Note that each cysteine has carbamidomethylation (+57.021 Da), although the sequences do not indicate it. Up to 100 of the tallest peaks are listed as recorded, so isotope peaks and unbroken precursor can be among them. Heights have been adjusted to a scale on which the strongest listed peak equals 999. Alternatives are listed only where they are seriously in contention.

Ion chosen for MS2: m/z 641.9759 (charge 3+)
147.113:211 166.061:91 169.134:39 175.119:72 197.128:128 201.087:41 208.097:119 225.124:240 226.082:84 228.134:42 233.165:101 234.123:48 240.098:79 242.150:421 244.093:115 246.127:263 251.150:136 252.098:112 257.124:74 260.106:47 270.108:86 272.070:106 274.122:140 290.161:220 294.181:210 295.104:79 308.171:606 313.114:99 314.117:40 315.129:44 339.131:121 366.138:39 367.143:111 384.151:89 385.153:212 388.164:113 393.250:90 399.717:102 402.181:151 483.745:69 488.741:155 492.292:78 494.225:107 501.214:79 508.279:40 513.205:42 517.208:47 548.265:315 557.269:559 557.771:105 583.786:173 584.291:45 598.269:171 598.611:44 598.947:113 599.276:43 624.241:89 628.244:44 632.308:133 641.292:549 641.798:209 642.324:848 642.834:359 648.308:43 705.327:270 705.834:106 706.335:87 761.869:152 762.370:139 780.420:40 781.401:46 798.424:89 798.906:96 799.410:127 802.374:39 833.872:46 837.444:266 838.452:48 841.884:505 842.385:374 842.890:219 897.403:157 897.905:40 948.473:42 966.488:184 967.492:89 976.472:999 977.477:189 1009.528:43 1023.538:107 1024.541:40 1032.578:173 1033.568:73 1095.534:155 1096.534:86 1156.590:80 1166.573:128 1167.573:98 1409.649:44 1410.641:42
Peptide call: LQCLNEAEEGSGKDVFK (confidence 99%)
Mods: only the fixed ones; Precursor error: +0.8 ppm; Explained intensity: 41%; Backbone bonds with an ion: 13 of 16; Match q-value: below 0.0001; Residues whose order the peaks leave open: L1-Q2, S11-K13
Matched peaks: 147.113 -> y1 | 294.181 -> y2 | 393.250 -> y3 | 197.128 -> y3++ | 508.279 -> y4 | 780.420 -> y7 | 837.444 -> y8 | 966.488 -> y9 | 483.745 -> y9++ | 1095.534 -> y10 | 548.265 -> y10++ | 1166.573 -> y11 | 583.786 -> y11++ | 648.308 -> y12++ | 1409.649 -> y13 | 705.327 -> y13++ | 761.869 -> y14++ | 841.884 -> y15++ | 242.150 -> b2 | 402.181 -> b3 | 246.127 -> y4-NH3++ | 948.473 -> y9-H2O | 897.403 -> y16-NH3++ | 225.124 -> b2-NH3 | 385.153 -> b3-NH3 | 315.129 -> int NEA | 388.164 -> int CLN | 517.208 -> int CLNE | 584.291 -> y11++ M+1 | 705.834 -> y13++ M+1 | 706.335 -> y13++ M+2 | 762.370 -> y14++ M+1 | 838.452 -> y8 M+1 | 842.385 -> y15++ M+1 | 842.890 -> y15++ M+2 | 897.905 -> y16-NH3++ M+1 | 967.492 -> y9 M+1 | 1096.534 -> y10 M+1 | 1167.573 -> y11 M+1 | 1410.641 -> y13 M+1

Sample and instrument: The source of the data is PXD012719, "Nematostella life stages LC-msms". This one is from Nematostella vectensis. Proteolysis was carried out with trypsin. Spectra were acquired by HCD fragmentation; the instrument was Q Exactive.